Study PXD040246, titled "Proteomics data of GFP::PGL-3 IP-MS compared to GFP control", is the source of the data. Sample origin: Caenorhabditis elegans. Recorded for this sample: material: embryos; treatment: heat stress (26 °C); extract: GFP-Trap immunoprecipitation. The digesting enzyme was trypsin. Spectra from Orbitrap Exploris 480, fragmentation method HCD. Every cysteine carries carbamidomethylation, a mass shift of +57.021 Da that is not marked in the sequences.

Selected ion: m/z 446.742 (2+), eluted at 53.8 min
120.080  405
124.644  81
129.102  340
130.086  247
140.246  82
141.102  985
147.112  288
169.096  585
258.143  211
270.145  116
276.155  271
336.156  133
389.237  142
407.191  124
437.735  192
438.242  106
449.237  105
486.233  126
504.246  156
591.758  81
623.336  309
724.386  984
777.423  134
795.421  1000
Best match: PATSFLEK, 99%
Monoisotopic mass: 891.4702 Da
Intensity explained: 93%
Backbone bonds with an ion: 6 of 7
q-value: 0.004
Protein match: Proteasome subunit alpha type-6 (pas-1, O17586)
Location: 174-181
Taxon: Caenorhabditis elegans
Observed mass: 891.469 Da
Cleavage: one end was not made by the enzyme
Order taken from the database: S4-F5
Fragment matches:
y7 795.421
a2 141.102
y6 724.386
b2 169.096
Imm-F 120.080
y1-H2O 129.102
y5 623.336
y1 147.112
y2 276.155
y1-NH3 130.086
y2-H2O 258.143
precursor-H2O^2+ 437.735
b5 504.246
y3 389.237
internal TSF 336.156
b5-H2O 486.233
internal ATSF 407.191
b3 270.145
internal TSFL 449.237